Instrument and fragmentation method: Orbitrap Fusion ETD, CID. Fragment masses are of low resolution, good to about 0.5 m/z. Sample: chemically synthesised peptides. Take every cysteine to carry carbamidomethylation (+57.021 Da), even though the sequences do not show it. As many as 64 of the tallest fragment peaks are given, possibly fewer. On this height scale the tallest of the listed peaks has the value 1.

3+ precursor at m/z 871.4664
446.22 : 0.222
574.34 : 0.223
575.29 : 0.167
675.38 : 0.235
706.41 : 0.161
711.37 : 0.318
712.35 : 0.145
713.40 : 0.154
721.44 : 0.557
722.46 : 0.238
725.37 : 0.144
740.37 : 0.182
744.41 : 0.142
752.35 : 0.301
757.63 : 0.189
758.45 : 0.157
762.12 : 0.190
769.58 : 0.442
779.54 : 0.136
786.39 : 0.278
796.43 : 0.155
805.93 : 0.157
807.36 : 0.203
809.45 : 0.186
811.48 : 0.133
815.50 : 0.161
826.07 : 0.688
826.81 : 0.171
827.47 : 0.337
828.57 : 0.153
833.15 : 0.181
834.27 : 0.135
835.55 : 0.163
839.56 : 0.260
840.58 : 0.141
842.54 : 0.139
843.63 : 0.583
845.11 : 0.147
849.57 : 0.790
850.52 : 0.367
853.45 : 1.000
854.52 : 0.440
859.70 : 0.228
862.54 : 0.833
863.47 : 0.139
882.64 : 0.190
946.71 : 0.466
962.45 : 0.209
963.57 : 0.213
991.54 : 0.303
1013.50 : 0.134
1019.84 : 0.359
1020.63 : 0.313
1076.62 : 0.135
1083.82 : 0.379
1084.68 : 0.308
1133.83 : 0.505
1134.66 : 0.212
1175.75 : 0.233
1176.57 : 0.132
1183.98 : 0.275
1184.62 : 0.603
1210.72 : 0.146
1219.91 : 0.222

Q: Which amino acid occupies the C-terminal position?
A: Arginine, R.

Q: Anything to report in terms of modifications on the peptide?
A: Negative.

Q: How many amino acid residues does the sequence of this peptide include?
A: Peptide length = 22 residues.

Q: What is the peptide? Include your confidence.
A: VYALQPLDHEELELLQFQVTAR
Est. probability: 99%

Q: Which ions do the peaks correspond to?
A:
849.57,y7
826.07,b14++
721.44,y6
1133.83,b19++
946.71,b16++
769.58,b13++
1083.82,y18++
850.52,y7 iso1
1019.84,y17++ or b17++
1183.98,b20++
722.46,y6 iso1
574.34,y5
446.22,y4
1219.91,b21++
962.45,y8
882.64,b15++

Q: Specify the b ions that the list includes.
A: b13, b14, b15, b16, b19, b20 and b21.

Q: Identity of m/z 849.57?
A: m/z: 849.57 | Ion: y7 | Description: the last 7 residues (QFQVTAR), charge 1+

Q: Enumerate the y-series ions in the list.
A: y4, y5, y6, y7, y8 and y18.